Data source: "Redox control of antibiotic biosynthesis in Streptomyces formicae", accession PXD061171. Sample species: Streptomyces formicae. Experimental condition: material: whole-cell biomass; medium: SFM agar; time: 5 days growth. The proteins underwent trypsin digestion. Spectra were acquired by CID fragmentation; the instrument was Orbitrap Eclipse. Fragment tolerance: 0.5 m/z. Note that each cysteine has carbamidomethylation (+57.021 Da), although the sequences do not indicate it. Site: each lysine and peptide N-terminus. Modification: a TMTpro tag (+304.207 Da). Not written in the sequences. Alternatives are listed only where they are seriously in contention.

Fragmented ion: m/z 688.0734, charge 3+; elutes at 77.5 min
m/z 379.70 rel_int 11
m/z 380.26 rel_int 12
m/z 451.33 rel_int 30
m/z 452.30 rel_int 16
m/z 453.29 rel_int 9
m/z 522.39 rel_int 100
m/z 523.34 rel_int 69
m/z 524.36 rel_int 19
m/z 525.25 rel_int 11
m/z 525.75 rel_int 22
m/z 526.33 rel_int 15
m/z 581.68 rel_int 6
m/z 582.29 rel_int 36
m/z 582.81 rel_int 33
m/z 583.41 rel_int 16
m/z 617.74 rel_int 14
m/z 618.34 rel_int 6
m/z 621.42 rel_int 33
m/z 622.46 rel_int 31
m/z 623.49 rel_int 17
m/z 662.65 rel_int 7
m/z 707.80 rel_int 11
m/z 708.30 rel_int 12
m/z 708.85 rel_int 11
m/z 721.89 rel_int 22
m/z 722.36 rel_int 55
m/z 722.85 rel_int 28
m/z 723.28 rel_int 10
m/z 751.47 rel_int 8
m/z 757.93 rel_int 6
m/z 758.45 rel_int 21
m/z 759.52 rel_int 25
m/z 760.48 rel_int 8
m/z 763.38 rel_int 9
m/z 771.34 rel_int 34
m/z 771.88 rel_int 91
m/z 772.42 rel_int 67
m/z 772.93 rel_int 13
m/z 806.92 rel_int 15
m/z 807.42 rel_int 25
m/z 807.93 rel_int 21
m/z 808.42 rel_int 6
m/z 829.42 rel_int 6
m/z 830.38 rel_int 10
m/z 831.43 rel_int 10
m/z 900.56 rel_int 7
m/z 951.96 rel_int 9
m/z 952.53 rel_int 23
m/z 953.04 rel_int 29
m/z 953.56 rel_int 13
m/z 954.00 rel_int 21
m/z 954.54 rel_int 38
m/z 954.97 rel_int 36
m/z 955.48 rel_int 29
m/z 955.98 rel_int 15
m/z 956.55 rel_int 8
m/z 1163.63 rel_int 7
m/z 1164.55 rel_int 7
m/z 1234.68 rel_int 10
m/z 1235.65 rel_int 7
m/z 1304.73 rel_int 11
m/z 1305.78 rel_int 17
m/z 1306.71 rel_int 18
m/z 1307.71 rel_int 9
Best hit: FQAVANNLAAHVAK
Reliability: 98%
Alternative assignments: none in contention
Modifications: only the fixed ones | Chemical formula: C81[13C]14H154N22[15N]4O24 | Calculated mass: 2061.1980 Da | Precursor error: +0.2 ppm | Intensity explained: 27% | Protein match: Elongation factor Ts (tsf, A0A291QGI1) | Protein positions: 91-104 | Species: Streptomyces formicae | Precursor neutral mass: 2061.198 Da
Annotation:
m/z 379.70 rel_int 11 ion y4²⁺
m/z 380.26 rel_int 12 ion ?
m/z 451.33 rel_int 30 ion y1
m/z 452.30 rel_int 16 ion ?
m/z 453.29 rel_int 9 ion ?
m/z 522.39 rel_int 100 ion y2
m/z 523.34 rel_int 69 ion ?
m/z 524.36 rel_int 19 ion ?
m/z 525.25 rel_int 11 ion ?
m/z 525.75 rel_int 22 ion b7²⁺
m/z 526.33 rel_int 15 ion ?
m/z 581.68 rel_int 6 ion ?
m/z 582.29 rel_int 36 ion b8²⁺
m/z 582.81 rel_int 33 ion ?
m/z 583.41 rel_int 16 ion ?
m/z 617.74 rel_int 14 ion b9²⁺
m/z 618.34 rel_int 6 ion ?
m/z 621.42 rel_int 33 ion y3
m/z 622.46 rel_int 31 ion ?
m/z 623.49 rel_int 17 ion ?
m/z 662.65 rel_int 7 ion ?
m/z 707.80 rel_int 11 ion ?
m/z 708.30 rel_int 12 ion ?
m/z 708.85 rel_int 11 ion ?
m/z 721.89 rel_int 22 ion b11²⁺
m/z 722.36 rel_int 55 ion ?
m/z 722.85 rel_int 28 ion ?
m/z 723.28 rel_int 10 ion ?
m/z 751.47 rel_int 8 ion ?
m/z 757.93 rel_int 6 ion ?
m/z 758.45 rel_int 21 ion y4
m/z 759.52 rel_int 25 ion ?
m/z 760.48 rel_int 8 ion ?
m/z 763.38 rel_int 9 ion ?
m/z 771.34 rel_int 34 ion b12²⁺
m/z 771.88 rel_int 91 ion ?
m/z 772.42 rel_int 67 ion ?
m/z 772.93 rel_int 13 ion ?
m/z 806.92 rel_int 15 ion b13²⁺
m/z 807.42 rel_int 25 ion ?
m/z 807.93 rel_int 21 ion ?
m/z 808.42 rel_int 6 ion ?
m/z 829.42 rel_int 6 ion y5
m/z 830.38 rel_int 10 ion ?
m/z 831.43 rel_int 10 ion ?
m/z 900.56 rel_int 7 ion y6
m/z 951.96 rel_int 9 ion ?
m/z 952.53 rel_int 23 ion ?
m/z 953.04 rel_int 29 ion ?
m/z 953.56 rel_int 13 ion ?
m/z 954.00 rel_int 21 ion ?
m/z 954.54 rel_int 38 ion ?
m/z 954.97 rel_int 36 ion ?
m/z 955.48 rel_int 29 ion ?
m/z 955.98 rel_int 15 ion ?
m/z 956.55 rel_int 8 ion ?
m/z 1163.63 rel_int 7 ion ?
m/z 1164.55 rel_int 7 ion ?
m/z 1234.68 rel_int 10 ion ?
m/z 1235.65 rel_int 7 ion ?
m/z 1304.73 rel_int 11 ion b10
m/z 1305.78 rel_int 17 ion ?
m/z 1306.71 rel_int 18 ion ?
m/z 1307.71 rel_int 9 ion ?